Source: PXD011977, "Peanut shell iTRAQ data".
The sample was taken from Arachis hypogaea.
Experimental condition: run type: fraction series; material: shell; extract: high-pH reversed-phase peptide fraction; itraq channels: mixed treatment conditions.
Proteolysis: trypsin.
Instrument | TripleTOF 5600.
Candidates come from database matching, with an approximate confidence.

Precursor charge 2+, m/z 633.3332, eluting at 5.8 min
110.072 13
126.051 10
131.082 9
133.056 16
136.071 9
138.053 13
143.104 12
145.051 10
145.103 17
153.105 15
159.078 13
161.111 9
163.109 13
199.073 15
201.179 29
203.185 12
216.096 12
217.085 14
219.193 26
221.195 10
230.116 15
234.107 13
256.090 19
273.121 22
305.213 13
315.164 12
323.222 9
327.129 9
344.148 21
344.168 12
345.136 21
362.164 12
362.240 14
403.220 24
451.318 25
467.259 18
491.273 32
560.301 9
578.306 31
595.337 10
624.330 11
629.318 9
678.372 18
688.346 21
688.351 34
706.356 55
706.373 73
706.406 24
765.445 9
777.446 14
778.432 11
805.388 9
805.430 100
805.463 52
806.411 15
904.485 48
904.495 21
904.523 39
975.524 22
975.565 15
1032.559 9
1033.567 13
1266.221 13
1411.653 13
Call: (+304.21)-GESQVVAGTN
Match probability: 0.99
Close rivals: none in contention
Bonds covered: 7 of 9 | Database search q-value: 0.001 | Termini: one end was not made by the enzyme
Matched peaks: 234.11 [y(2)], 362.16 [y(4)], 560.30 [y(6)], 688.35 [y(7)], 491.27 [b(2)], 578.31 [b(3)], 706.37 [b(4)], 805.43 [b(5)], 904.50 [b(6)], 975.52 [b(7)], 1032.56 [b(8)], 216.10 [y(2)-H2O], 217.09 [y(2)-NH3], 273.12 [y(3)-H2O], 344.15 [y(4)-H2O], 345.14 [y(4)-NH3], 678.37 [a(4)], 624.33 [parent-H2O 2+], 315.16 [internal SQV], 305.21 [cleaved tag]